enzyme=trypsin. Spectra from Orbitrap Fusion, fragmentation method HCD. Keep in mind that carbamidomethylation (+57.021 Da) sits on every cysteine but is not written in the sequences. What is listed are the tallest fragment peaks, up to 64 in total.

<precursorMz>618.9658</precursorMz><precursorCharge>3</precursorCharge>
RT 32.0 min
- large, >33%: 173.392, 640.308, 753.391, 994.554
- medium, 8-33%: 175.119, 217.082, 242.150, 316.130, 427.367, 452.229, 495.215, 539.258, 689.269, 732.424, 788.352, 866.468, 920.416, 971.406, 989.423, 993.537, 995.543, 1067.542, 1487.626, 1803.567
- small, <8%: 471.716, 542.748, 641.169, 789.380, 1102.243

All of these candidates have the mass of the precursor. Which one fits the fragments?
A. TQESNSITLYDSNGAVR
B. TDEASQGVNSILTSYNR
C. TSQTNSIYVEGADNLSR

B, that is, TDEASQGVNSILTSYNR. Matched b and y fragment ions: 1 for A, 11 for B and 1 for C.

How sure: 0.99
Identified fragments:
y1: 175.119
y3: 452.229
y4: 539.258
y5: 640.308
y6: 753.391
y7: 866.468
y9: 1067.542
b2: 217.082
b7: 689.269
b8: 788.352
b10: 989.423
b10-H2O: 971.406